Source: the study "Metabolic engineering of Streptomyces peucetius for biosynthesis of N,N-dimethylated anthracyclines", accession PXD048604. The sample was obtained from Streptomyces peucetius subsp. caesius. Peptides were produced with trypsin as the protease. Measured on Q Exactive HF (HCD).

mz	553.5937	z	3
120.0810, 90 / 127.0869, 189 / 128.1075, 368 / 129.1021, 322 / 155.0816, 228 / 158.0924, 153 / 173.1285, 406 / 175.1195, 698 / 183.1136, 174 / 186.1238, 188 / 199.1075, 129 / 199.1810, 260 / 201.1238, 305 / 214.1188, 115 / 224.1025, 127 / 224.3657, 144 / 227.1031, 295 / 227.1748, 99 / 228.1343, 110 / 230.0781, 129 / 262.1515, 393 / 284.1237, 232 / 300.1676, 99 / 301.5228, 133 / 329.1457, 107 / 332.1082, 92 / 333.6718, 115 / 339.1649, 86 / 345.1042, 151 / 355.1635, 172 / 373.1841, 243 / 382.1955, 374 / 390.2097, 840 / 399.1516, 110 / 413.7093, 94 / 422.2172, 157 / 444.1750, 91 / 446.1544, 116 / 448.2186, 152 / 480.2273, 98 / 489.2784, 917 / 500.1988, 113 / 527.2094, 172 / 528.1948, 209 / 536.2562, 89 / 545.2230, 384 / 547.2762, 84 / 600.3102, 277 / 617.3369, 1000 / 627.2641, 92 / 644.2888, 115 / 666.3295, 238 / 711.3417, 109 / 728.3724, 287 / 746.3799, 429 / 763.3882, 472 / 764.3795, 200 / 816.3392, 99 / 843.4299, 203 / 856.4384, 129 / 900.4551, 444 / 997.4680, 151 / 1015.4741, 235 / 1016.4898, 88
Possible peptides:
1. VTDDNVDGPEQVQSR	0.99
Molecular formula: C66H107N21O29; Calculated mass: 1657.7544 Da; Precursor mass error: +3.0 ppm; Explained intensity: 74%; Cleavages seen: 11 of 14; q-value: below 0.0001; Source protein: UPF0182 protein OGH68_24340 (OGH68_24340, A0ABY6II32); Protein positions: 782-796; Order not shown by the fragments: V1-T2, D3-N5
Annotated peaks:
| m/z | ion |
|---|---|
| 127.0869 | internal GP-CO |
| 155.0816 | internal GP |
| 158.0924 | y1-NH3 |
| 173.1285 | a2 |
| 175.1195 | y1 |
| 183.1136 | b2-H2O |
| 186.1238 | internal NV-CO |
| 199.1075 | internal PE-CO |
| 201.1238 | b2 |
| 214.1188 | internal NV |
| 227.1031 | internal PE |
| 228.1343 | internal QV |
| 230.0781 | internal DN |
| 262.1515 | y2 |
| 284.1237 | internal GPE |
| 300.1676 | y5-H2O²⁺ |
| 329.1457 | internal DNV |
| 332.1082 | internal TDD |
| 345.1042 | internal DDN |
| 355.1635 | internal PEQ |
| 373.1841 | y3-NH3 |
| 390.2097 | y3 |
| 399.1516 | internal DGPE |
| 413.7093 | y7-NH3²⁺ |
| 422.2172 | y7²⁺ |
| 444.1750 | internal DDNV |
| 446.1544 | internal TDDN |
| 489.2784 | y4 |
| 527.2094 | b5-H2O |
| 528.1948 | b5-NH3 |
| 545.2230 | b5 |
| 600.3102 | y5-NH3 |
| 617.3369 | y5 |
| 627.2641 | b6-NH3 |
| 644.2888 | b6 |
| 728.3724 | y6-H2O |
| 746.3799 | y6 |
| 816.3392 | b8 |
| 843.4299 | y7 |
| 900.4551 | y8 |
| 997.4680 | y9-H2O |
| 1015.4741 | y9 |